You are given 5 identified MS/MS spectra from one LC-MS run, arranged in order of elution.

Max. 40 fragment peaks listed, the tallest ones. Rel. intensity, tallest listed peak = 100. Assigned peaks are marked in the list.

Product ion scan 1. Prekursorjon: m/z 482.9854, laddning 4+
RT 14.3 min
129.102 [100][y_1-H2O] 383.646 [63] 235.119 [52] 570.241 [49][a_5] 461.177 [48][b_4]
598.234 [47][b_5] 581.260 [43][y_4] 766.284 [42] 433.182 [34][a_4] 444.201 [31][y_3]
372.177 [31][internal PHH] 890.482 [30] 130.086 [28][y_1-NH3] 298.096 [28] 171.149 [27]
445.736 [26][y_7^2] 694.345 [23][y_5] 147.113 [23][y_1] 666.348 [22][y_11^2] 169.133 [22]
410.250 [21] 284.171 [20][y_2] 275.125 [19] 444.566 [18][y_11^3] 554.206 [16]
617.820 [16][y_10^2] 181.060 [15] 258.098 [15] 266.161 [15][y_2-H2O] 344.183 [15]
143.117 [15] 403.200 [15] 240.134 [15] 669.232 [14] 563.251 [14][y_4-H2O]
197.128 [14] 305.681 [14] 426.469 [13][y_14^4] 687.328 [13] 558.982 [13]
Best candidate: [Gln->pyro-Glu]-QDPHHPSEKPVIHC[Carbamidomethyl]HK 99%
Monoisotopic mass: 1927.9111 Da
Error: +0.7 ppm

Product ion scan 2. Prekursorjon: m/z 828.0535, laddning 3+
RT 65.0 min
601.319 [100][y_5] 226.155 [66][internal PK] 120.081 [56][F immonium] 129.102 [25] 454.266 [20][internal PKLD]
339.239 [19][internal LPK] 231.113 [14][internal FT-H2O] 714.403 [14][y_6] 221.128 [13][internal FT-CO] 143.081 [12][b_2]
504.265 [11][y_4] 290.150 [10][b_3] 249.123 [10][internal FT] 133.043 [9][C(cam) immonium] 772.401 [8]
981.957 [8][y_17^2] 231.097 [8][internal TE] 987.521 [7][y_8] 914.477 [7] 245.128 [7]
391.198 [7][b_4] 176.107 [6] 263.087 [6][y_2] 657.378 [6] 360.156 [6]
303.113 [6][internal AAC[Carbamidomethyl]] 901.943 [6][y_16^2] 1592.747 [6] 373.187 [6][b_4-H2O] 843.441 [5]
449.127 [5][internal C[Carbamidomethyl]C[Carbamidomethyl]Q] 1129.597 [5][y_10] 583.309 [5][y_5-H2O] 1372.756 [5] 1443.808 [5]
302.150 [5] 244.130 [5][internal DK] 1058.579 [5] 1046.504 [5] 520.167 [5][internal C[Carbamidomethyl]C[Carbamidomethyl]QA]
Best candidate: AAFTEC[Carbamidomethyl]C[Carbamidomethyl]QAADKAAC[Carbamidomethyl]LLPKLDE 99%
Monoisotopic mass: 2481.1338 Da
Error: +2.0 ppm

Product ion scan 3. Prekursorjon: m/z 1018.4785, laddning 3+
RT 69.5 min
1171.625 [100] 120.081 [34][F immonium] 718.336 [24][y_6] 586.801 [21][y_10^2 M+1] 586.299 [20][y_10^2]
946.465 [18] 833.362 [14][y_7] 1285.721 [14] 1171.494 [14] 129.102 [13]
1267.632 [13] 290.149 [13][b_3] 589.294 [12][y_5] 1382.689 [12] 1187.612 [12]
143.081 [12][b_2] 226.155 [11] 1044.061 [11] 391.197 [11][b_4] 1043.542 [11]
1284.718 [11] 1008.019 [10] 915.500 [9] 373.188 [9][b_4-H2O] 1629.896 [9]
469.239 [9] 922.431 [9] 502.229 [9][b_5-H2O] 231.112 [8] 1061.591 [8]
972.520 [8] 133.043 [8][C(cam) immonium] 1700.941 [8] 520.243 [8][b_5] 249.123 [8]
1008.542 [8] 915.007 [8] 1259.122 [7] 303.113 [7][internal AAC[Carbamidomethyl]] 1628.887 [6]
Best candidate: AAFTEC[Carbamidomethyl]C[Carbamidomethyl]QAADKAAC[Carbamidomethyl]LLPKLDELRDEG with an M+1 precursor 90%
Monoisotopic mass: 3051.4100 Da

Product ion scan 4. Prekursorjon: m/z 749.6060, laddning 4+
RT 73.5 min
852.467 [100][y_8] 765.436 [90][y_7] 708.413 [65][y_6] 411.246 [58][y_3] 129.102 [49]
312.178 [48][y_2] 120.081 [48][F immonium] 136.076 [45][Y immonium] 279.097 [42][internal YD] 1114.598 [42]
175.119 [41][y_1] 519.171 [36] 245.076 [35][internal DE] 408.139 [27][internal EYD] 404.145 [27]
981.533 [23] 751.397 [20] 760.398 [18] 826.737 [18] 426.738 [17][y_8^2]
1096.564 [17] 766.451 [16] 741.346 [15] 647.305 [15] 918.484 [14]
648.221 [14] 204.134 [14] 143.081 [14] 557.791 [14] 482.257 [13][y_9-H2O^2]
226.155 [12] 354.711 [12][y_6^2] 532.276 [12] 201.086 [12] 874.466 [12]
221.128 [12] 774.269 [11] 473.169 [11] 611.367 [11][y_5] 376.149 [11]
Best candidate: [Acetyl]-SLSTFQQMWISKQEYDESGPSIVHR 90%
Monoisotopic mass: 2994.4182 Da
Error: -7.8 ppm

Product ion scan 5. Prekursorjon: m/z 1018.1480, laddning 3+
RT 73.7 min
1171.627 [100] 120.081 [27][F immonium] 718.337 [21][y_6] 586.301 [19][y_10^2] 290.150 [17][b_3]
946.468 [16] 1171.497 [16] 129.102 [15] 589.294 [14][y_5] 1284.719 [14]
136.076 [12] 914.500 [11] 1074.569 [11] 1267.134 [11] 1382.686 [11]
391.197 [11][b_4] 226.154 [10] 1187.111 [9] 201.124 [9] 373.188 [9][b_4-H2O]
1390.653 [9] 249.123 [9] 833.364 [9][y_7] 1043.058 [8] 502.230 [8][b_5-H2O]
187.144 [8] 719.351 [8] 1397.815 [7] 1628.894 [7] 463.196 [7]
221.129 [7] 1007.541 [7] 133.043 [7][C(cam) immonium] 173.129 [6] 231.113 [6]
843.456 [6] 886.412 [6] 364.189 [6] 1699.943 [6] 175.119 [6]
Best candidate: AAFTEC[Carbamidomethyl]C[Carbamidomethyl]QAADKAAC[Carbamidomethyl]LLPKLDELRDEG 90%
Monoisotopic mass: 3051.4100 Da
Error: +4.0 ppm

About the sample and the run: Material from Homo sapiens was analysed. Conditions of this sample: clinical group: histologically normal; time: fetal; material: gut; extract: basic reversed-phase peptide fractionation; method: basic reversed-phase fractionation, LTQ Orbitrap Elite; fraction: 24. Spectra were acquired by HCD fragmentation.